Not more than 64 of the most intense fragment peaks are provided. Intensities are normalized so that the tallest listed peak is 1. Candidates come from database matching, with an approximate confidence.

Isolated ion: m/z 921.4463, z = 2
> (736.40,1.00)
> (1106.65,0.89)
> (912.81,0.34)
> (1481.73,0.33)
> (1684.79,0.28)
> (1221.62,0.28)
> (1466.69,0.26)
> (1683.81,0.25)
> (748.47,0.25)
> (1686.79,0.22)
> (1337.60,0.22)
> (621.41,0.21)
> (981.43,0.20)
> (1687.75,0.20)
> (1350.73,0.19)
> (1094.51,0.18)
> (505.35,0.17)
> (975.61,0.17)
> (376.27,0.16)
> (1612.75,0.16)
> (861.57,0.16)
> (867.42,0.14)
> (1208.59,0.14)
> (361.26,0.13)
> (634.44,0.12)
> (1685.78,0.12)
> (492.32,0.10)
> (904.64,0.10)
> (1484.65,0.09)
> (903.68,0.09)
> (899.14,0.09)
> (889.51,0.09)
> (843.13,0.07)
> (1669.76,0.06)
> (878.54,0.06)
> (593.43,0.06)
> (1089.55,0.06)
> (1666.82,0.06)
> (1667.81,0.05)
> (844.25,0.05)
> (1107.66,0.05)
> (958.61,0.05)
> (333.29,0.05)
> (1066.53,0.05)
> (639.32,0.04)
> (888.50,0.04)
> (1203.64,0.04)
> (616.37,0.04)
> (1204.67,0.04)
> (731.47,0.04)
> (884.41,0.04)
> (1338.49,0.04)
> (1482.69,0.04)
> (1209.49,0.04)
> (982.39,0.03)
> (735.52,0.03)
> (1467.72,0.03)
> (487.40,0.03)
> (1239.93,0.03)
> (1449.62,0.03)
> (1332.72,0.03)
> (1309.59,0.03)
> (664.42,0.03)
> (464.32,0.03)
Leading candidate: [TMT6plex]-MMEDMNLNEEK[TMT6plex], almost certain, 99%
Molecular formula: C70[13C]8H130N16[15N]2O26S3
Mass error: +0.3 ppm
Matched intensity: 74%
Bonds covered: 10 of 10
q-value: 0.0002
From protein: Protein diaphanous homolog 2 (DIAPH2, O60879)
Protein positions: 113-123
Fragment assignments: 333.29 [a1], 361.26 [b1], 376.27 [y1], 464.32 [a2], 487.40 [y2-H2O], 492.32 [b2], 505.35 [y2], 593.43 [a3], 616.37 [y3-H2O], 621.41 [b3], 634.44 [y3], 731.47 [y4-NH3], 736.40 [b4], 748.47 [y4], 861.57 [y5], 867.42 [b5], 912.81 [parent-H2O 2+], 958.61 [y6-NH3], 975.61 [y6], 981.43 [b6], 982.39 [b6 isotope], 1066.53 [a7], 1089.55 [y7-NH3], 1094.51 [b7], 1106.65 [y7], 1107.66 [y7 isotope], 1203.64 [y8-H2O], 1208.59 [b8], 1209.49 [b8 isotope], 1221.62 [y8], 1309.59 [a9], 1332.72 [y9-H2O], 1337.60 [b9], 1338.49 [b9 isotope], 1350.73 [y9], 1449.62 [b10-NH3], 1466.69 [b10], 1467.72 [b10 isotope], 1481.73 [y10], 1482.69 [y10 isotope]

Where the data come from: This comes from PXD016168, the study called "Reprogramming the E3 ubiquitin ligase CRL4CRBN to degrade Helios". Derived from Homo sapiens. Enzymatic digestion was performed using trypsin. Tandem mass spectra were obtained on Orbitrap Fusion Lumos by means of CID fragmentation. Fragment masses are of low resolution, good to about 0.5 m/z.